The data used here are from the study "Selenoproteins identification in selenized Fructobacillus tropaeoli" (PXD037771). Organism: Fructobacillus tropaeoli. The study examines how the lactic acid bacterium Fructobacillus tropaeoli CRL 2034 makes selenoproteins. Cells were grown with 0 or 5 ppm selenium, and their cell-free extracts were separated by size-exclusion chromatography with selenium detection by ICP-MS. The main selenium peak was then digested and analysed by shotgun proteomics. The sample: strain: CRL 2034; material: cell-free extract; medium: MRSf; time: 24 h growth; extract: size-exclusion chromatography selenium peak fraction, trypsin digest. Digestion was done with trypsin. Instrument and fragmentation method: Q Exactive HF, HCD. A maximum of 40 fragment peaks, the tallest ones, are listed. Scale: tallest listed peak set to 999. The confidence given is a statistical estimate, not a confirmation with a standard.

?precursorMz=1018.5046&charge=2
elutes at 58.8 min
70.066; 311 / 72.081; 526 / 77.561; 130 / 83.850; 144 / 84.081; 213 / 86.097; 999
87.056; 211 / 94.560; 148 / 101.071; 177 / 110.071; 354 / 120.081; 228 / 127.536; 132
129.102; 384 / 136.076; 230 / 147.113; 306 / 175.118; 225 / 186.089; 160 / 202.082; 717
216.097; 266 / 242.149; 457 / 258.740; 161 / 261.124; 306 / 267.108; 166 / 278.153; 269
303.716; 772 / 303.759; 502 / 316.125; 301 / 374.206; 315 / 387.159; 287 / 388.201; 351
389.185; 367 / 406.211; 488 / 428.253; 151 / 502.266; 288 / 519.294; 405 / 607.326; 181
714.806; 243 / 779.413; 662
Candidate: SNNADNTINTIVPYIQMK
Confidence: 90%
Intensity explained: 73% | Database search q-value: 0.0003
Peak identities: 147.113 (y1); 278.153 (y2); 406.211 (y3); 519.294 (y4); 779.413 (y6); 202.082 (b2); 316.125 (b3); 387.159 (b4); 129.102 (y1-H2O); 261.124 (y2-NH3); 388.201 (y3-H2O); 389.185 (y3-NH3); 502.266 (y4-NH3); 186.089 (internal NA); 216.097 (internal NT); 242.149 (internal IQ); 374.206 (internal PYI); 428.253 (internal NTIV); 70.066 (imm P); 72.081 (imm V); 84.081 (imm K-NH3); 86.097 (imm L/I); 87.056 (imm N); 101.071 (imm Q); 136.076 (imm Y)